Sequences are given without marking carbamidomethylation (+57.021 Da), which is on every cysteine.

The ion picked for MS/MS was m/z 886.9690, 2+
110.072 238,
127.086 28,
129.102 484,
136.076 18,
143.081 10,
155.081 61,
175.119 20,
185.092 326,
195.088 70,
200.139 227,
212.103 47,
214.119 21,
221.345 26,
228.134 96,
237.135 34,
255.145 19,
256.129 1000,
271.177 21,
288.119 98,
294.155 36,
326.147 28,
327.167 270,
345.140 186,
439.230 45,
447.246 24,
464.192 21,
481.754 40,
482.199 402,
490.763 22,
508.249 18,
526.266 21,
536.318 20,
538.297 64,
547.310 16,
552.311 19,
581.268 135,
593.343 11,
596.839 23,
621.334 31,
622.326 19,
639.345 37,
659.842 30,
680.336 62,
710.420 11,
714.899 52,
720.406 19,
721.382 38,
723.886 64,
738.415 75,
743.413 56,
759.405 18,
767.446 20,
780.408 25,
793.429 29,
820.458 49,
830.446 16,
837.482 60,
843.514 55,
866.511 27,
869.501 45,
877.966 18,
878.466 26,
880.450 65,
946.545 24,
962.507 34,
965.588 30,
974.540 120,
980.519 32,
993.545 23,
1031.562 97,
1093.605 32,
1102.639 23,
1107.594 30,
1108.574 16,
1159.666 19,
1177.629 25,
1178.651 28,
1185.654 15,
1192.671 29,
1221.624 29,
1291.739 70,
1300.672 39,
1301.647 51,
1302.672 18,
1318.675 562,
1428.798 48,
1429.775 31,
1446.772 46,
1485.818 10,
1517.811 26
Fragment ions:
y3: 288.119
y4: 345.140
y5: 482.199
y6: 581.268
y7: 680.336
y8: 793.429
y9: 880.450
y10: 993.545
y12: 1221.624
y13: 1318.675
y13²⁺: 659.842
y14: 1446.772
y14²⁺: 723.886
y15: 1517.811
y15²⁺: 759.405
y17²⁺: 830.446
b2: 185.092
b3: 256.129
b4: 327.167
b6: 552.311
b8: 780.408
b9²⁺: 447.246
b10: 980.519
b10²⁺: 490.763
b11: 1093.605
b11²⁺: 547.310
b12: 1192.671
b12²⁺: 596.839
b13: 1291.739
b14: 1428.798
b14²⁺: 714.899
b15: 1485.818
b15²⁺: 743.413
b17²⁺: 820.458
y5-H2O: 464.192
y13-H2O: 1300.672
y13-NH3: 1301.647
b10-H2O: 962.507
b10-H2O²⁺: 481.754
b11-H2O²⁺: 538.297
a3: 228.134
precursor-H2O²⁺: 877.966
internal GP-CO: 127.086
internal AA: 143.081
internal GP: 155.081
internal HG: 195.088
internal AK: 200.139
internal PN: 212.103
internal AAA: 214.119
internal VH: 237.135
internal AAK: 271.177
internal VHG: 294.155
internal PNN: 326.147
internal PNNL: 439.230
internal PNNLS: 526.266
internal PNNLSL: 639.345
immonium H: 110.072
precursor-H2O²⁺ iso1: 878.466
Hits:
1) (+42.01)-AAAAKPNNLSLVVHGPGD (prob. 99%)
Elemental formula: C77H125N23O25
Monoisotopic mass: 1771.9217 Da
Mass error: +1.0 ppm
Bonds covered: 15 of 17
From protein: Sorbitol dehydrogenase (SORD, Q00796)
Protein's organism: Homo sapiens
Neutral mass: 1771.923 Da

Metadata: The material is from Homo sapiens. Experimental condition: material: liver tissue; method: LC-MS/MS, Q Exactive HF. How were the ions fragmented? By HCD.